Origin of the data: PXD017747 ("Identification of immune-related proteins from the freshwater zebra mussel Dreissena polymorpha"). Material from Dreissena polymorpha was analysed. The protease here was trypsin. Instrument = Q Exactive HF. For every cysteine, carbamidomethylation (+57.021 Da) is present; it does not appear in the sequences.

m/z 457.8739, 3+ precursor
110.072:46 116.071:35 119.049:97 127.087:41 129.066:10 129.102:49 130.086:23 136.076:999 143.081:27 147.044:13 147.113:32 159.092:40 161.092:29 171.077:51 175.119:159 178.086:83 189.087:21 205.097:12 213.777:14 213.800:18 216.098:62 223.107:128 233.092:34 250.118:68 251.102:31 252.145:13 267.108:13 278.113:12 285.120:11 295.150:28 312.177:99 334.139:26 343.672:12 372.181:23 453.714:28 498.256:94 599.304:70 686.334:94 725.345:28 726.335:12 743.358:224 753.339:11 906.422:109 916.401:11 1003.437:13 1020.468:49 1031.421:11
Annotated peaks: 110.072 immonium H | 136.076 immonium Y | 159.092 immonium W | 161.092 ST-CO internal | 171.077 ST-H2O internal | 175.119 y1+ | 189.087 ST internal | 216.098 TN internal | 223.107 a2+ | 233.092 b2-H2O+ | 250.118 NY-CO internal | 251.102 b2+ | 278.113 NY internal | 295.150 y2-NH3+ | 312.177 y2+ | 334.139 b3-H2O+ | 343.672 y5++ | 372.181 y6++ | 453.714 y7++ | 498.256 y3+ | 599.304 y4+ | 686.334 y5+ | 725.345 y6-H2O+ | 726.335 y6-NH3+ | 743.358 y6+ | 906.422 y7+ | 1003.437 y8-NH3+ | 1020.468 y8+
Ranking:
1. YSTNYGSTWHR | 99%
Monoisotopic mass: 1370.6004 Da
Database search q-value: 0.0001
Species: Dreissena polymorpha
Residues the ladder does not order: Y1-S2